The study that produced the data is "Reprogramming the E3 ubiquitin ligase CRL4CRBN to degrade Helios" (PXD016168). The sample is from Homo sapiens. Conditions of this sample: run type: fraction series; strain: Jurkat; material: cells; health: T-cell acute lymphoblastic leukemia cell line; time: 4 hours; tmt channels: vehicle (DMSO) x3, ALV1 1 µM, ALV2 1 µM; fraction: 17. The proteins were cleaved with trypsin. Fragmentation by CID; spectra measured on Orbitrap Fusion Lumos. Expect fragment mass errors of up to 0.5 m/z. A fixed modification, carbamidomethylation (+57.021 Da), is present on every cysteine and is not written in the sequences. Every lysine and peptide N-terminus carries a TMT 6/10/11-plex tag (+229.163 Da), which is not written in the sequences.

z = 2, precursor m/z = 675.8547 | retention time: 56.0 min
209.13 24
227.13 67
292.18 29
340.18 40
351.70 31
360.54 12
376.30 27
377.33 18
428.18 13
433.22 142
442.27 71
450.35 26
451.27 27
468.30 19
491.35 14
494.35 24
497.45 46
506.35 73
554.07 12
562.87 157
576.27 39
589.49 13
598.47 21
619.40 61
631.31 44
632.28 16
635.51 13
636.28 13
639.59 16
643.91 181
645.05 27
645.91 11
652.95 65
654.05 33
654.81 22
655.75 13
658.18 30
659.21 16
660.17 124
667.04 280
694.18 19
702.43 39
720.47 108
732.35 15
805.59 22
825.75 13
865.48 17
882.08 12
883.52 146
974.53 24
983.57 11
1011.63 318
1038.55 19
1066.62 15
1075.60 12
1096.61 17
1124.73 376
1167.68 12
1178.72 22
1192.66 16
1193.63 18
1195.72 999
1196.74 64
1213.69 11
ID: FNQTYQLAH (0.99)
Mods: only the fixed ones
Theoretical neutral mass: 1349.6931 Da
Explained intensity: 63%
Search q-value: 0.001
Protein's organism: Homo sapiens
Specificity: one end was not made by the enzyme
Fragment annotation: 1195.72 b8, 1124.73 b7, 1011.63 b6, 667.04 p-H2O^2, 883.52 b5, 720.47 b4, 227.13 y2, 1196.74 b8 isotope, 619.40 b3, 631.31 y5, 340.18 y3, 702.43 b4-H2O, 451.27 y4-NH3, 450.35 y4-H2O, 209.13 y2-H2O, 974.53 y8, 1178.72 b8-NH3, 632.28 y5 isotope